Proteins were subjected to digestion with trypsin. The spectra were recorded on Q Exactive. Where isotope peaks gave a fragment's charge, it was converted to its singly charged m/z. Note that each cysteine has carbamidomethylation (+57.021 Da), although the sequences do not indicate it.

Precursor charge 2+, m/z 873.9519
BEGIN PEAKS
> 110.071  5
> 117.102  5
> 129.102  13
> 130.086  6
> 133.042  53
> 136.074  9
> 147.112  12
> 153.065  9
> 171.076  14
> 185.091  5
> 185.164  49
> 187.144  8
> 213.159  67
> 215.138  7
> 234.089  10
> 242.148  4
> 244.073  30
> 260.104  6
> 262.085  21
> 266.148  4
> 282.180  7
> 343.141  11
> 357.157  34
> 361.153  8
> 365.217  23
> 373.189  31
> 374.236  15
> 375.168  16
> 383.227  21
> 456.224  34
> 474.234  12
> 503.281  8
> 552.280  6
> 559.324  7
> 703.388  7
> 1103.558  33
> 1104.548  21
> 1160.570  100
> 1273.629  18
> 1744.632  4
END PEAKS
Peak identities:
147.112 y1
374.236 y3
503.281 y4
703.388 y6
1103.558 y10
552.280 y10++
1160.570 y11
213.159 b2
373.189 b3
474.234 b4
129.102 y1-H2O
130.086 y1-NH3
456.224 b4-H2O
185.164 a2
185.091 int. PS
187.144 int. TI-CO
215.138 int. TI
234.089 int. CT-CO
244.073 int. CT-H2O
260.104 int. VC
262.085 int. CT
343.141 int. VCT-H2O
357.157 int. CTI-H2O
361.153 int. VCT
375.168 int. CTI
133.042 immonium C(cam)
Peptide matches:
1) IVCTIGPSSESLENIK (confident, 99%)
Mods: only the fixed ones
Molecular formula: C74H127N19O27S
Theoretical neutral mass: 1745.8870 Da
Bond coverage: 9 of 15
Neutral mass: 1745.889 Da
Order taken from the database: I1-V2, P7-E10, S11-L12, N14-I15